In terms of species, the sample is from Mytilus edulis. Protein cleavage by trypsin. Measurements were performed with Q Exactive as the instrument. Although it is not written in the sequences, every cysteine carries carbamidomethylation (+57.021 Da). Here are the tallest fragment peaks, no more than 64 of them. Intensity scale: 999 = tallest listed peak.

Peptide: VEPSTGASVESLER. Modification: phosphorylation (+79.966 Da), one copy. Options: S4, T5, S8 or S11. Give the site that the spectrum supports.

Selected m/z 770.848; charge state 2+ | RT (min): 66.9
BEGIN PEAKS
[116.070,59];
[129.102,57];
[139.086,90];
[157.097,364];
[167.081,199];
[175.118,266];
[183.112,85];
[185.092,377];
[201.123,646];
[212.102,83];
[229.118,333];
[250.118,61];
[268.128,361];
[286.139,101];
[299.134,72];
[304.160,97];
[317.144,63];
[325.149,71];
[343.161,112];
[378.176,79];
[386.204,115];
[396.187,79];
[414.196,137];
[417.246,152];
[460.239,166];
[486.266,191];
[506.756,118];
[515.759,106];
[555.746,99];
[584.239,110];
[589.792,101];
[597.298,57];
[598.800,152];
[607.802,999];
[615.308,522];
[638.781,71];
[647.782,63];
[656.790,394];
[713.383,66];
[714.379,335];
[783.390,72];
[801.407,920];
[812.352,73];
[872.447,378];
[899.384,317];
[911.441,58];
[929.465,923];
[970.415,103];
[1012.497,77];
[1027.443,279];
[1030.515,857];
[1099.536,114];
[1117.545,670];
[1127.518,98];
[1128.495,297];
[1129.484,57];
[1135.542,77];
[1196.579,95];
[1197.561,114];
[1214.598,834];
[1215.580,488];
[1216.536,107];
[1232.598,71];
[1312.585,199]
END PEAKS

Evidence: y4 at 584.239 and y6 at 812.352. Fits S11. Does not fit S8. Compatible with y4 at 584.239, y7 at 899.384 and y9 at 1027.443: S11. Not compatible: T5. y7 at 899.384, y9 at 1027.443 and y10 at 1128.495 will fit S11 but will not fit S4. site: S11 | peptide: VEPSTGASVES(+79.97)LER.

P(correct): 0.99
Fragment annotation:
157.097 internal PS-CO
167.081 internal PS-H2O
175.118 y1
185.092 internal PS
201.123 a2
229.118 b2
268.128 internal PST-H2O
286.139 internal PST
304.160 y2
317.144 internal STGA
343.161 internal PSTG
414.196 internal PSTGA
417.246 y3
486.266 y4-H3PO4
515.759 y10-H3PO4²⁺
555.746 y10-H2O²⁺
584.239 y4
607.802 y12-H3PO4²⁺
615.308 y5-H3PO4
647.782 y12-H2O²⁺
656.790 y12²⁺
714.379 y6-H3PO4
801.407 y7-H3PO4
812.352 y6
872.447 y8-H3PO4
899.384 y7
929.465 y9-H3PO4
970.415 y8
1027.443 y9
1030.515 y10-H3PO4
1117.545 y11-H3PO4
1128.495 y10
1214.598 y12-H3PO4
1312.585 y12